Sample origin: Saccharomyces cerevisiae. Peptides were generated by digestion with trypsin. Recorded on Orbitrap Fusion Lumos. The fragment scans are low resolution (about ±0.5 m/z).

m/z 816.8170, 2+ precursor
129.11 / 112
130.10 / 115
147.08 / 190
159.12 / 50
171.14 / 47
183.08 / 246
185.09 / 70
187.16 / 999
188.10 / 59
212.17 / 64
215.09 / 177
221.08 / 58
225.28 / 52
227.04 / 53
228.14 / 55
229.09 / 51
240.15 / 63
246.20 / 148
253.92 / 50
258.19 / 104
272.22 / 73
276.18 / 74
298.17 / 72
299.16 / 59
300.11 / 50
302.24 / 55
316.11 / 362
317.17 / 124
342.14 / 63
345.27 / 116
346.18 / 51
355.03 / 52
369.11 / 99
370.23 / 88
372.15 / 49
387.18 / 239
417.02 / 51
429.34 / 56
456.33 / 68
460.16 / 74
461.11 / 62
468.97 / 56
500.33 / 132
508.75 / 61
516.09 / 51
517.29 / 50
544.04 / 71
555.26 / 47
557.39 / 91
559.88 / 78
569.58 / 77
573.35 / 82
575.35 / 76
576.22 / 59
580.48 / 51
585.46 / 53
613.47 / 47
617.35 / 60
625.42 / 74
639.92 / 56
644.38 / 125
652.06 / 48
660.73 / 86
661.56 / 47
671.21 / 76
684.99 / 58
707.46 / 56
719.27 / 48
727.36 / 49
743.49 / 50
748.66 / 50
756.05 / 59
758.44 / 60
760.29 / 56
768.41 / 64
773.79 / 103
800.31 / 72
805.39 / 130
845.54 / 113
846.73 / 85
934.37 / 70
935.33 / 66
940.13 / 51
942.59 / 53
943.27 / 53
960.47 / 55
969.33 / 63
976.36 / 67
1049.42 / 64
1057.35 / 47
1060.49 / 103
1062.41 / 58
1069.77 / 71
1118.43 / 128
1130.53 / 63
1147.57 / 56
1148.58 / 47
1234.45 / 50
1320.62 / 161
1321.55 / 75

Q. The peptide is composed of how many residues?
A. Peptide length = 14 residues.

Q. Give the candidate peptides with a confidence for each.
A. TLSDS[Phospho]DEDDDDVVK [high, 95%]

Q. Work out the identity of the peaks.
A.
129.11: y1-18
130.10: y1-17
147.08: y1
187.16: a2
215.09: b2
228.14: y2-18
246.20: y2
302.24: b3
345.27: y3
557.39: y5-18
575.35: y5
660.73: y12-98(2+)
671.21: a6
800.31: a7
805.39: y7
934.37: y8
943.27: b8
960.47: b9-98
1049.42: y9
1118.43: y10-98
1320.62: y12-98
1321.55: y12-98 iso1

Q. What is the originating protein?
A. RNA polymerase-associated protein CTR9 (CTR9, P89105), residues 1013 to 1026.